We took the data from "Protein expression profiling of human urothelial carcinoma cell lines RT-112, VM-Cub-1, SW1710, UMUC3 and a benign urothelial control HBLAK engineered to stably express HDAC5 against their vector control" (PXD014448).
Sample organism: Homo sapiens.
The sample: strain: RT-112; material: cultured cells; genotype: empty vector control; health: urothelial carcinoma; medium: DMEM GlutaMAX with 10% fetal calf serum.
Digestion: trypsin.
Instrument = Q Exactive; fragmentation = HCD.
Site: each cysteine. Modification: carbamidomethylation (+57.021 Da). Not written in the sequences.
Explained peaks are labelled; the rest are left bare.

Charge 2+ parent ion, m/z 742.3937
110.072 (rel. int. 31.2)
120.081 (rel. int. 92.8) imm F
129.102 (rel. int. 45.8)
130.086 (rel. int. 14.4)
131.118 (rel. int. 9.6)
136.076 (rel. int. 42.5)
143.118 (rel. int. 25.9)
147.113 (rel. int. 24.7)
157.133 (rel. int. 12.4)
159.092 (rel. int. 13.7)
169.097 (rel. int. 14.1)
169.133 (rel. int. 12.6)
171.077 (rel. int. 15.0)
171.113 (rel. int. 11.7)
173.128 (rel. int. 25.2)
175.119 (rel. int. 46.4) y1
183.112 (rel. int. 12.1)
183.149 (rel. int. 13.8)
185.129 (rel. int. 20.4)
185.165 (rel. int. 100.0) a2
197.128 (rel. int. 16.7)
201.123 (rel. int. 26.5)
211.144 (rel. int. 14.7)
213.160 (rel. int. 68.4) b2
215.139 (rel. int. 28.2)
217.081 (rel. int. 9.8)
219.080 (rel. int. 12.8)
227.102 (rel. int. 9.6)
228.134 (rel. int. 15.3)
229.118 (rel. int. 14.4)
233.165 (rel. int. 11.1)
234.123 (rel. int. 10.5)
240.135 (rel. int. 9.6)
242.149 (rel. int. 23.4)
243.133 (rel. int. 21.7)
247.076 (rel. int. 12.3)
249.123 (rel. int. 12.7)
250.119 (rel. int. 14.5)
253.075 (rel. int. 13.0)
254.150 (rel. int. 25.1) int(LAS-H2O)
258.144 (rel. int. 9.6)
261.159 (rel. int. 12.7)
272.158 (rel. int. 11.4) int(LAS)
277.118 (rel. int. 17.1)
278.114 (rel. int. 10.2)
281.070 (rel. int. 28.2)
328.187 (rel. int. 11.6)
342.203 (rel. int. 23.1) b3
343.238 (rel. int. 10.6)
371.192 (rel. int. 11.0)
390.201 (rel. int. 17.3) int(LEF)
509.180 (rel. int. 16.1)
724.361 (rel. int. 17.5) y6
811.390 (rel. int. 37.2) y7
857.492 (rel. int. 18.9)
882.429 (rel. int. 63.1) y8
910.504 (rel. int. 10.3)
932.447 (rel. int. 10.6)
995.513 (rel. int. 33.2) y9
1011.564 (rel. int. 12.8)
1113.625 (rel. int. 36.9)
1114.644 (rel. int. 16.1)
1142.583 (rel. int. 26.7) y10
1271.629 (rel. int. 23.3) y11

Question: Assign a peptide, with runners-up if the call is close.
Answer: VLEFLASSFEVSR
Confidence: 99%
Runners-up: nothing close

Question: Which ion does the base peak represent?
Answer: That peak, m/z 185.165, is a2: the first 2 residues (VL), charge 1+, minus CO.

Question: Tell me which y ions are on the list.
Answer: y1, y6, y7, y8, y9, y10 and y11.

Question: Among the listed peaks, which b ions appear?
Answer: b2 and b3.